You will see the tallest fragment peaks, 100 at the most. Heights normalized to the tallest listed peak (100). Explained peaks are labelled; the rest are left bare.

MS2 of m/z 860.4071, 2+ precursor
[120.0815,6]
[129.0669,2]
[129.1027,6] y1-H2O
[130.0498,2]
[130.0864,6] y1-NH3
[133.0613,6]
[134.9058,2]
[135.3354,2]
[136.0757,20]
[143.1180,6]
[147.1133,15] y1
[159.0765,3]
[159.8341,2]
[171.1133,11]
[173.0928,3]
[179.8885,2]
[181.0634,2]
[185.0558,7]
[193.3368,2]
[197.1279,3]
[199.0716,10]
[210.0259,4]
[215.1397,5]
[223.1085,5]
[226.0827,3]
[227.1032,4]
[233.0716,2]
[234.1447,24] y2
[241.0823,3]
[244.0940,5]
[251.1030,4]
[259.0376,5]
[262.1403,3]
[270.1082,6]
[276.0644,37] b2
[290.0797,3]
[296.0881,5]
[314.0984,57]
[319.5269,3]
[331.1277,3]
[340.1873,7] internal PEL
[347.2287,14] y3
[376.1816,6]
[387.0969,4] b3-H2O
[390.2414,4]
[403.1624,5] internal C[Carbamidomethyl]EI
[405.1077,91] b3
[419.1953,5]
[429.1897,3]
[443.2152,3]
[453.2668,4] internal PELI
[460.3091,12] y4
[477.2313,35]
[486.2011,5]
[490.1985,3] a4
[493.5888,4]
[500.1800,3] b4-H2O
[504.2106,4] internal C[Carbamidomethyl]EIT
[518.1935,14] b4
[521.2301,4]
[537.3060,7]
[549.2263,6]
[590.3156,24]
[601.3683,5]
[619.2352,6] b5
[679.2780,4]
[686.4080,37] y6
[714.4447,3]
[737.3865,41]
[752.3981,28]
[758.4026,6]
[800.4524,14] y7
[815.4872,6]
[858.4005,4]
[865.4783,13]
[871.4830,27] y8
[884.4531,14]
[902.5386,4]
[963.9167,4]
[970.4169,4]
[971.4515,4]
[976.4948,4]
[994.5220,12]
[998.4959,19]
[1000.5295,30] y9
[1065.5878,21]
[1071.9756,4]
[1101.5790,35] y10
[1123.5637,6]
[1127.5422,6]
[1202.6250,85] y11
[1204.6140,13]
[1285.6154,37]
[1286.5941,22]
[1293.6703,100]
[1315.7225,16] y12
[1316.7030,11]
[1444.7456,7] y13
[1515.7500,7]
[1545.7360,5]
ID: DC[Carbamidomethyl]EITTEANPELISK
Chance of being right: 99%
Competing matches: n/a
Mods: carbamidomethylation on C2 | Molecular formula: C71H118N18O29S | Share of listed intensity explained: 41% | Backbone bonds with an ion: 12 of 14 | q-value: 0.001 | Precursor neutral mass: 1718.800 Da | Order not shown by the fragments: D1-C2, P10-E11

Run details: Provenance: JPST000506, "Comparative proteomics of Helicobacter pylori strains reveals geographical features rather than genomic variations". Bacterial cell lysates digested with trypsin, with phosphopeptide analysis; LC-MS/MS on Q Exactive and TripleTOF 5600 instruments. Conditions of this sample: organism: Helicobacter pylori. Digest: trypsin.